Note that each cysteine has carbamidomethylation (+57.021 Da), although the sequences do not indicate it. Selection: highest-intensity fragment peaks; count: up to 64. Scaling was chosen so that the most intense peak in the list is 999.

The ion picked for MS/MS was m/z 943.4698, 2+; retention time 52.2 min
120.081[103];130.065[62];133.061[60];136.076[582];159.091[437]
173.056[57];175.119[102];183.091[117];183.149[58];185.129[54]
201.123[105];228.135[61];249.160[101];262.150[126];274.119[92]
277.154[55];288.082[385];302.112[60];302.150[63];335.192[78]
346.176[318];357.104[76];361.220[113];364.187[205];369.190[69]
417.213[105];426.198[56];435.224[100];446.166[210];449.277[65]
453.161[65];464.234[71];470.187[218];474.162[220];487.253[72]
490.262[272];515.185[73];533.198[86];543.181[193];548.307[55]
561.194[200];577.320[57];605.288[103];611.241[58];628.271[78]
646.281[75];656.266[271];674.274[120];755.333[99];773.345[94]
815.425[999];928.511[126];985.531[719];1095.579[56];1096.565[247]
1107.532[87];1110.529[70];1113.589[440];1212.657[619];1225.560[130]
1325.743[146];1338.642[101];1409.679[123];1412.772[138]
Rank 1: LSYIALDFEQELETSK 90%
Calculated monoisotopic mass: 1884.9357 Da
Share of listed intensity explained: 19%
Bond coverage: 9 of 15
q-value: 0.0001
Observed mass: 1884.925 Da
Order not fixed by the main ion series: L1-S2, F8-E11, T14-K16
Annotation:
  120.08 imm. F
  136.08 imm. Y
  201.12 b2
  335.19 y3
  346.18 b3-H2O
  364.19 b3
  464.23 y4
  548.31 b5
  577.32 y5
  1110.53 y9
  1225.56 y10
  1338.64 y11
  1409.68 y12
Probably mixed in: NGDWSIVQGLPIDEVSR/2 at m/z 942.98, with y1 175.12, y2 262.15, y3 361.22, y4 490.26, y5 605.29, y7 815.43, y8 928.51, y9 985.53, y10 1113.59, y11 1212.66, y12 1325.74, y13 1412.77

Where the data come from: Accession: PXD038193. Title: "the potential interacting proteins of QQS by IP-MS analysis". organism=Arabidopsis thaliana. Sample details: material: anthers; time: flower stage 12-15; genotype: wild type; extract: anti-FLAG immunoprecipitation. The sample was digested using trypsin. Acquisition: HCD on LTQ.